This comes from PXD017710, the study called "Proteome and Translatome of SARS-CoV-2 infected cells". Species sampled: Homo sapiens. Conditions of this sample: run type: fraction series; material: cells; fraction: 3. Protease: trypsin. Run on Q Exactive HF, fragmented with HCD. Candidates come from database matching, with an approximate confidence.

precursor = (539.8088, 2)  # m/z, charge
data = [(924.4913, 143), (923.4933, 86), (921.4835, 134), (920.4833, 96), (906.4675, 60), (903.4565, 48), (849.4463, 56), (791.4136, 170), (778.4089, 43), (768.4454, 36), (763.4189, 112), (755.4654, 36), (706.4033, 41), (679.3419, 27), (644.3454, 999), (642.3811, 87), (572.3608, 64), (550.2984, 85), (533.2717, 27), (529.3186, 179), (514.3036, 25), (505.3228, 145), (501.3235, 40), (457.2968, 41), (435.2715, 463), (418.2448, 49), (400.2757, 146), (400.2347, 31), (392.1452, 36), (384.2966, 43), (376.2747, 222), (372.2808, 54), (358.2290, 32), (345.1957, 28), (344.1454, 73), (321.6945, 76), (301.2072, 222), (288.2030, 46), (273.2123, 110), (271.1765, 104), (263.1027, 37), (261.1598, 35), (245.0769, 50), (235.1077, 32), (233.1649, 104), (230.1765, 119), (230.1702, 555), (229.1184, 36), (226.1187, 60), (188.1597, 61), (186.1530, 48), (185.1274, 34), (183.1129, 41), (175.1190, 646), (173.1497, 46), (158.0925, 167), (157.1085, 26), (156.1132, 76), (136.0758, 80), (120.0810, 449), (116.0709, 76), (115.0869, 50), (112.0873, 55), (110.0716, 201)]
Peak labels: imm R-NH3 at 112.0873; imm F at 120.0810; y(1)-H2O at 157.1085; y(1)-NH3 at 158.0925; y(1) at 175.1190; VE internal at 229.1184; cleaved tag at 230.1702; FL-CO internal at 233.1649; DF-CO internal at 235.1077; ED internal at 245.0769; FL internal at 261.1598; DF internal at 263.1027; y(2)-NH3 at 271.1765; a(1) at 273.2123; y(2) at 288.2030; b(1) at 301.2072; VED internal at 344.1454; a(2) at 372.2808; EDF internal at 392.1452; b(2) at 400.2757; y(3)-NH3 at 418.2448; y(3) at 435.2715; a(3) at 501.3235; b(3) at 529.3186; y(4)-NH3 at 533.2717; y(4) at 550.2984; b(4) at 644.3454; y(5) at 679.3419; a(5) at 763.4189; y(6) at 778.4089; b(5) at 791.4136
Best hit: (+229.16)-AVEDFLR
Assignment confidence: 99%
Lower-ranked matches: n/a
Molecular formula: C46[13C]4H80N11[15N]O14 | Calculated mass: 1077.6021 Da | Precursor mass error: +0.8 ppm | Intensity explained: 68% | Bond coverage: 6 of 6 | From protein: Presequence protease, mitochondrial (PITRM1, Q5JRX3) | Residues: 795-801 | Organism: Homo sapiens | Observed mass: 1077.603 Da | Residues whose order the peaks leave open: none